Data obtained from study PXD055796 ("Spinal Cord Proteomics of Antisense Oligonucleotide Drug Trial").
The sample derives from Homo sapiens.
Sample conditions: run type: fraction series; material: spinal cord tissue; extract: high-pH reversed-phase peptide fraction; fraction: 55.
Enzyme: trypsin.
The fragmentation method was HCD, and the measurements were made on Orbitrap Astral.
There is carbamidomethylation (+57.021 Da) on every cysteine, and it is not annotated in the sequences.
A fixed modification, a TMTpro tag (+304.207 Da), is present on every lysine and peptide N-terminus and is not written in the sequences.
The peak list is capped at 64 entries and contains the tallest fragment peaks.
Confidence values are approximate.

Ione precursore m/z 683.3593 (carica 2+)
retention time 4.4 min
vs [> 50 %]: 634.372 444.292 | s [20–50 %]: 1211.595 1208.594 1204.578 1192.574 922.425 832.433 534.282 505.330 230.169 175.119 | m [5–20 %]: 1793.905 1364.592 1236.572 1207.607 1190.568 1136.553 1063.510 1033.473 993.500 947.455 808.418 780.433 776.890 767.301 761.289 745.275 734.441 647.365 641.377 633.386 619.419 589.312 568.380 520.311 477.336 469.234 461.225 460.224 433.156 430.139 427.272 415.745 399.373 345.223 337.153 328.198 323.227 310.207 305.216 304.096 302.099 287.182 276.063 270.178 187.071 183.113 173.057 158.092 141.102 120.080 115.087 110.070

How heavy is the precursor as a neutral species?
1364.704 Da, obtained as 2 × (m/z − 1.00728).

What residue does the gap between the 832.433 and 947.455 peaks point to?
Delta = 115.022; match: aspartate (D) (residue mass 115.027).

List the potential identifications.
GGDLCDVGLR [firm]

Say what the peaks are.
444.292 -> y4, 832.433 -> y7, 175.119 -> y1, 922.425 -> b6, 534.282 -> b3, 158.092 -> y1-NH3, 647.365 -> b4, 328.198 -> y3-NH3, 345.223 -> y3, 305.216 -> tag ion, 947.455 -> y8, 270.178 -> internal-VGL